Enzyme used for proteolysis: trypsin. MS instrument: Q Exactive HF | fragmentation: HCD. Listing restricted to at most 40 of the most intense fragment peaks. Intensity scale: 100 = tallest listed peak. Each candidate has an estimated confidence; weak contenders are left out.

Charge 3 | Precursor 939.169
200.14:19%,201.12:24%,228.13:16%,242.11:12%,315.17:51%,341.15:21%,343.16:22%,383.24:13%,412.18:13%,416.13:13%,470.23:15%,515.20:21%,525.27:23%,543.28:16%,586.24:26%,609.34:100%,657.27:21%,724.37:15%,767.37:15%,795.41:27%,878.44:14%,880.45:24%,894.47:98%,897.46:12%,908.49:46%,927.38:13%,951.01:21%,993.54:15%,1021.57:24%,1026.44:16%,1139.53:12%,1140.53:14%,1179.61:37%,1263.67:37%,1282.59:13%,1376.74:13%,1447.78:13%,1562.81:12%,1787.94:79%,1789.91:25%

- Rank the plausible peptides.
  SLNIDLSTALPGADAINQIIADPEHVK - 99%

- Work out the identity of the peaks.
  383.24 y3, 609.34 y5, 724.37 y6, 795.41 y7, 908.49 y8, 1021.57 y9, 1263.67 y11, 1376.74 y12, 1447.78 y13, 1562.81 y14, 1787.94 y17, 894.47 y17^2, 951.01 y18^2, 201.12 b2, 315.17 b3, 543.28 b5, 525.27 b5-18, 897.46 b9-18, 200.14 internal-LN-28, 228.13 internal-LN, 341.15 internal-PGAD, 343.16 internal-NID, 412.18 internal-PGADA